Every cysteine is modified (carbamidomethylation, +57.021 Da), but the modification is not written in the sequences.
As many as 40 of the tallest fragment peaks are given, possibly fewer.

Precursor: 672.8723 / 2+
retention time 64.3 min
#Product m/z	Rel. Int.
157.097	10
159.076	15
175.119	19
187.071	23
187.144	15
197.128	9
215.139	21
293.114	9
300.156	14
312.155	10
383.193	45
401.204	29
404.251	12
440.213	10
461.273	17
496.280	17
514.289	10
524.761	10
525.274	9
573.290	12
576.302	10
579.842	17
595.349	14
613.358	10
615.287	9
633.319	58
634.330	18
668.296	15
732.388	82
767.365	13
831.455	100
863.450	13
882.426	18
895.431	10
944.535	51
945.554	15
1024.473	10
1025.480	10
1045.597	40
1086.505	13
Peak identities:
- y3+, 404.25
- y5+, 576.30
- y6+, 633.32
- y7+, 732.39
- y8+, 831.46
- y9+, 944.54
- y10+, 1045.60
- y11++, 579.84
- b2+, 187.07
- b3+, 300.16
- b4+, 401.20
- b5+, 514.29
- b6+, 613.36
- b4-H2O+, 383.19
- b5-H2O+, 496.28
- b6-H2O+, 595.35
- a2+, 159.08
- int VG, 157.10
- int LT-CO, 187.14
- int LT-H2O, 197.13
- int LT, 215.14
What it could be:
  GELTIVVGGDKEK (prob. 99%)
Chemical formula: C58H101N15O21
Explained intensity: 72%
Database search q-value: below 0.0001
From protein: 3-hydroxyisobutyrate dehydrogenase (hibD, O66454)
Taxon: Aquifex aeolicus
Observed mass: 1343.730 Da
Residues the ladder does not order: G1-E2, G9-D10, K11-K13

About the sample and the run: Sample source (organism): Aquifex aeolicus. The sample: strain: VF5; material: cells; medium: SME mineral medium with thiosulfate under H2/CO2; time: late exponential phase; extract: total protein extract (5% SDS), S-Trap digestion. The peptides come from proteins digested with trypsin. Peptides were fragmented with HCD and the spectra were recorded on Q Exactive.